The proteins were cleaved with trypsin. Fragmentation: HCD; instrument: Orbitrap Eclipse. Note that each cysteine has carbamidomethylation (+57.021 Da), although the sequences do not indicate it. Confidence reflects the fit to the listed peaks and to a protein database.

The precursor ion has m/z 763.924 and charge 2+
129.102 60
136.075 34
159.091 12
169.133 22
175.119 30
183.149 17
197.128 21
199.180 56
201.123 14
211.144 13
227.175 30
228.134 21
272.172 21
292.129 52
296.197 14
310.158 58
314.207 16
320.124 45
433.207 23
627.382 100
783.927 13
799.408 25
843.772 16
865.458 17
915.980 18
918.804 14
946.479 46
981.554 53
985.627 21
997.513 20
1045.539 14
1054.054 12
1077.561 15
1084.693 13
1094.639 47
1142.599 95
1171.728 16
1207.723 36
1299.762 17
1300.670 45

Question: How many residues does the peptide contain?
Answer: Number of residues: 13.

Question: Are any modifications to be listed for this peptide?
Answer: None to report.

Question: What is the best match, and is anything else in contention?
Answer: LISAPVFSFYLNR (prob. 99%)

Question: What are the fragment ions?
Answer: 136.075 imm Y; 175.119 y1; 199.180 a2; 227.175 b2; 296.197 b3-H2O; 314.207 b3; 799.408 y6; 946.479 y7; 1045.539 y8; 1142.599 y9; 1300.670 y11

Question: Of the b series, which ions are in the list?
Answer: b2 and b3.